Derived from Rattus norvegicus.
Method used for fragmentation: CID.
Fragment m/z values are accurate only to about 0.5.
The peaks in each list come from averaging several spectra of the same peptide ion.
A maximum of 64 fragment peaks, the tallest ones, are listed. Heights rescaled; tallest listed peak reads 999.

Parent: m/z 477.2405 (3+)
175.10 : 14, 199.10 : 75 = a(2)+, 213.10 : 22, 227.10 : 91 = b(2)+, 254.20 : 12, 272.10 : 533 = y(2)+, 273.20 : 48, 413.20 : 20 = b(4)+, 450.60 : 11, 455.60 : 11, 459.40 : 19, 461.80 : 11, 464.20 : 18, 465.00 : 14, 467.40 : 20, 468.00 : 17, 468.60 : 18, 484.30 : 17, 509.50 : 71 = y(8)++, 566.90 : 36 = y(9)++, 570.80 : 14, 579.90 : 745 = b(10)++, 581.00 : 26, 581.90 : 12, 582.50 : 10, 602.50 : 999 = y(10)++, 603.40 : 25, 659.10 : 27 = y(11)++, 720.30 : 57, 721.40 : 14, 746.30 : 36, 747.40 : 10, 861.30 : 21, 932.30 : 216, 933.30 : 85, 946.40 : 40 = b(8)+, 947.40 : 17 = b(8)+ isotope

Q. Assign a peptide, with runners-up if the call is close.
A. LIADFRDDPDPR (confidence 99%)

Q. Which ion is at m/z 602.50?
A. m/z 602.50 = y(10)++; the last 10 residues (ADFRDDPDPR), charge 2+.

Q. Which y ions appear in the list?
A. y2, y8, y9, y10 and y11.

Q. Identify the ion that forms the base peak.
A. m/z 602.50, ion y(10)++, the last 10 residues (ADFRDDPDPR), charge 2+.